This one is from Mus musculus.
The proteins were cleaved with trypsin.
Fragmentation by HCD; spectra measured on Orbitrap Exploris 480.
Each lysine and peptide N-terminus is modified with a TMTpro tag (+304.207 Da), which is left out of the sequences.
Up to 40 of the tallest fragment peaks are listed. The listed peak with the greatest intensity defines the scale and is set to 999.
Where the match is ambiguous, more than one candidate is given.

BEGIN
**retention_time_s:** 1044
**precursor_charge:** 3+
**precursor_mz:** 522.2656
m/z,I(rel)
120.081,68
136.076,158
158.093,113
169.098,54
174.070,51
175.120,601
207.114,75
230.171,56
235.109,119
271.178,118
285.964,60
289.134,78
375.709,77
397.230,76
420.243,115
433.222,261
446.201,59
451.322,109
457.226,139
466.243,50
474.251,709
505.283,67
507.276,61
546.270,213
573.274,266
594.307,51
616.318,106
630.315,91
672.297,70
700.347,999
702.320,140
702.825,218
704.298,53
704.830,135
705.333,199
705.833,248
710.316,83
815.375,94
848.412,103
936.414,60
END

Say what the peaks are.
175.120 y1+ +R | 474.251 y4+ +PAM | 700.347 y6+ +PE | 815.375 y7+ +D | 573.274 y10++ +SSR | 420.243 b1+ +D | 507.276 b2+ +S | 594.307 b3+ +S | 375.709 b4++ +R | 433.222 b5++ +D | 546.270 b7++ +PE | 630.315 b9++ +PA | 158.093 y1-NH3+ | 289.134 y2-NH3+ | 457.226 y4-NH3+ | 848.412 b5-NH3+ | 169.098 int. PA | 446.201 int. SSRD

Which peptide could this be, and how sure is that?
DSSRDPEPAMR
Certainty: 0.99
Alternative assignments: none found